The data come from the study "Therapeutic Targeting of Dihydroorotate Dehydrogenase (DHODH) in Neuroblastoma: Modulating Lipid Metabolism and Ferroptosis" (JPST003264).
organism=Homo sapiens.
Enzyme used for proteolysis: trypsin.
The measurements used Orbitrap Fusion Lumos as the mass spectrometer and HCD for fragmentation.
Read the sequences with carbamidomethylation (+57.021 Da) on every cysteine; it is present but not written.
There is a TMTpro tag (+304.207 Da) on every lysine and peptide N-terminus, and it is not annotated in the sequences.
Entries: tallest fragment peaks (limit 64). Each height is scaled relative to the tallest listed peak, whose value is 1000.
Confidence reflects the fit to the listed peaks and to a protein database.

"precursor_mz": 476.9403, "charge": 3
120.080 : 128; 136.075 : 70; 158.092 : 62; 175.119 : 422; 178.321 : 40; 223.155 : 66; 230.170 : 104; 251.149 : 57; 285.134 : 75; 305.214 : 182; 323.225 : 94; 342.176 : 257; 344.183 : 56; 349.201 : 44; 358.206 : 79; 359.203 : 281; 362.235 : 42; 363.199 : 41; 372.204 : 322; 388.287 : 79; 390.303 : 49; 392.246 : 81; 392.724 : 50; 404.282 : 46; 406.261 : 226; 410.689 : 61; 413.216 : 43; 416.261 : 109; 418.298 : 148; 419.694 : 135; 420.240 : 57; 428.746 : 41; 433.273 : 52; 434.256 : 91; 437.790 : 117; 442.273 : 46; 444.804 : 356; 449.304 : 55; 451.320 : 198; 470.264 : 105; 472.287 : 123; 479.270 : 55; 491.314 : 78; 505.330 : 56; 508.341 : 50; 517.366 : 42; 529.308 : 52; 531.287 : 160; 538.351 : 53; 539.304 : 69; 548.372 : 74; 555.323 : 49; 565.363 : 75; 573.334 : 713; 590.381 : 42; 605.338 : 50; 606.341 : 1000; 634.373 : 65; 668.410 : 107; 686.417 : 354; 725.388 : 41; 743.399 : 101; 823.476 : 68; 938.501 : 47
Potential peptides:
- SVDHLTIPSR: 0.99
Modified residues: only the fixed ones | Formula: C56[13C]7H106N16[15N]2O19 | Monoisotopic mass: 1427.8057 Da | Precursor error: -4.6 ppm | Share of listed intensity explained: 58% | Bond coverage: 8 of 9 | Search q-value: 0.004 | Protein: Isoleucine--tRNA ligase, cytoplasmic (IARS1, P41252) | Organism: Homo sapiens | Observed mass: 1427.799 Da | Residues the ladder does not order: P8-S9
Fragment assignments: 158.092: y1-NH3; 175.119: y1; 223.155: int HL-CO; 251.149: int HL; 305.214: cleaved tag; 342.176: y3-NH3; 359.203: y3; 363.199: b4-H2O(2+); 372.204: b4(2+); 392.246: b1; 428.746: b5(2+); 470.264: b6-H2O(2+); 472.287: y4; 479.270: b6(2+); 491.314: b2; 555.323: y5-H2O; 573.334: y5; 606.341: b3; 668.410: y6-H2O; 686.417: y6; 725.388: b4-H2O; 743.399: b4; 823.476: y7; 938.501: y8